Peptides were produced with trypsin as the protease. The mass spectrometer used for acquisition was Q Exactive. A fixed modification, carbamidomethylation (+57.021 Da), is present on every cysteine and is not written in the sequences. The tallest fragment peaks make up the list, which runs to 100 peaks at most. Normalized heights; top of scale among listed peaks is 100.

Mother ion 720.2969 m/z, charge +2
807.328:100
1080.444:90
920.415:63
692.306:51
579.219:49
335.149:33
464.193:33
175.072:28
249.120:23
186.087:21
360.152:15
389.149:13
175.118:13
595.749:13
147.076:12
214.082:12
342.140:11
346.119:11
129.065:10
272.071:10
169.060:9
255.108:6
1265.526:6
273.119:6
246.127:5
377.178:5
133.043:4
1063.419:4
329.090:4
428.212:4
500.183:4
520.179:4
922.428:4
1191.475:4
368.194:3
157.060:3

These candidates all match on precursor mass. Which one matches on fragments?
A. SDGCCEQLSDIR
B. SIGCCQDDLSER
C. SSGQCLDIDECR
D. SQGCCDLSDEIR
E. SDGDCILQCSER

Candidate C, SSGQCLDIDECR. The number of matched b and y ions is 1 for A, 1 for B, 12 for C, 2 for D and 1 for E.

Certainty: firm
Labelled peaks: y1 175.118, y2 335.149, y3 464.193, y4 579.219, y5 692.306, y6 807.328, y7 920.415, y8 1080.444, y10 1265.526, b2 175.072, b4 360.152, b5 520.179, y8-NH3 1063.419, y9-NH3 1191.475, y9-H2O++ 595.749, b2-H2O 157.060, b3-H2O 214.082, b4-H2O 342.140, a2 147.076, GQ internal 186.087, SGQ-H2O internal 255.108, SGQ internal 273.119, GQC internal 346.119, CLD internal 389.149, imm. C(cam) 133.043